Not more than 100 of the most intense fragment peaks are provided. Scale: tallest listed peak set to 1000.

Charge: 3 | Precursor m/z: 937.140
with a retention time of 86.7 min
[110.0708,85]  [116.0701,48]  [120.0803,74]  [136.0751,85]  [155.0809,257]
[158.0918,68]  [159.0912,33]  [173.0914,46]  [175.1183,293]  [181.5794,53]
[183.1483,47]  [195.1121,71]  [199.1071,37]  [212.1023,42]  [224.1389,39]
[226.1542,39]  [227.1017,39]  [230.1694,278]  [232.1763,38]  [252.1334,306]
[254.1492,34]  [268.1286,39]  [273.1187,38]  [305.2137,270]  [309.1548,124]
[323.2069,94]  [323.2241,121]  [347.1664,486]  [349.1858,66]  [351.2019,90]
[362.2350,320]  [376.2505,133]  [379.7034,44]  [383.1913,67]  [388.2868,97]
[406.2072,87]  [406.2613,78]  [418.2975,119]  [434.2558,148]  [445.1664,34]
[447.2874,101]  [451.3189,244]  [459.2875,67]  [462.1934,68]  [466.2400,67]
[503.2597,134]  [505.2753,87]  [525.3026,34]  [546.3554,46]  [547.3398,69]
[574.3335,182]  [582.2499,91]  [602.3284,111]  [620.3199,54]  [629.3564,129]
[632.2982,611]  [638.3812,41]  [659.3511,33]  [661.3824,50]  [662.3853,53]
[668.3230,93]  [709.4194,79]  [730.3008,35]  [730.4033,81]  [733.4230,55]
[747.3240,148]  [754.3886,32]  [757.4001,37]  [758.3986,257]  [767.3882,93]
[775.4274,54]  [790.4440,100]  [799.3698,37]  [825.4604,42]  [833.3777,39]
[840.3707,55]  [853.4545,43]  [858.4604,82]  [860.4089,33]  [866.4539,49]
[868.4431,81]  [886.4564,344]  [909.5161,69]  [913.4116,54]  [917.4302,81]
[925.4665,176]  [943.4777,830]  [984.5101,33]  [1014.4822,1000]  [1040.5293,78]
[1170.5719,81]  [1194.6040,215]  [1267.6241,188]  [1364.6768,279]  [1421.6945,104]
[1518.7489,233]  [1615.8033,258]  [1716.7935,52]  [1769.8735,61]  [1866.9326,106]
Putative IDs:
1) [TMTpro]-GPP[Oxidation]GEQGPPGPPGPPGVPGIDGIDGDR	favoured
Precursor neutral mass: 2808.398 Da
Fragment annotation: 1014.48 -> y10; 943.48 -> b7; 632.30 -> y6; 347.17 -> y3; 886.46 -> b6; 362.24 -> b1; 252.13 -> int(GPP); 175.12 -> y1; 1364.68 -> y14; 305.21 -> cleaved tag; 1615.80 -> y17; 758.40 -> b5; 155.08 -> int(GP); 1518.75 -> y16; 1194.60 -> b10; 1267.62 -> y13; 925.47 -> b7-H2O; 747.32 -> y7; 503.26 -> int(PPGPPG); 629.36 -> b4; 309.15 -> int(GPPG); 1866.93 -> y20; 1421.69 -> y15; 582.25 -> int(PP[Oxidation]GEQG); 351.20 -> int(PPGV); 505.28 -> int(PGPPGV); 406.21 -> int(PGPPG); 858.46 -> a6; 868.44 -> b6-H2O; 1170.57 -> y12; 730.40 -> a5; 917.43 -> y9; 1040.53 -> b8; 195.11 -> int(PP); 462.19 -> y4; 158.09 -> y1-NH3; 383.19 -> int(PGID); 459.29 -> b2; 349.19 -> int(PPGP); 1769.87 -> y19; 268.13 -> int(PP[Oxidation]G); 273.12 -> y2-NH3; 730.30 -> y7-NH3; 254.15 -> int(PGV); 445.17 -> y4-NH3; 860.41 -> y8

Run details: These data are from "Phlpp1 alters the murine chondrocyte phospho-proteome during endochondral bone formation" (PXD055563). Organism(s): Mus musculus. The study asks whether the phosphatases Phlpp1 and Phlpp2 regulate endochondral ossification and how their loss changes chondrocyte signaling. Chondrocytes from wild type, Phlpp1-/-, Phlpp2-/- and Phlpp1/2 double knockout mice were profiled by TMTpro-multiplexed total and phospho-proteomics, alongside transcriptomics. Recorded for this sample: material: chondrocytes; extract: total protein (unenriched); fraction: 03. The enzyme used for digestion was trypsin. Source instrument: Orbitrap Fusion Lumos.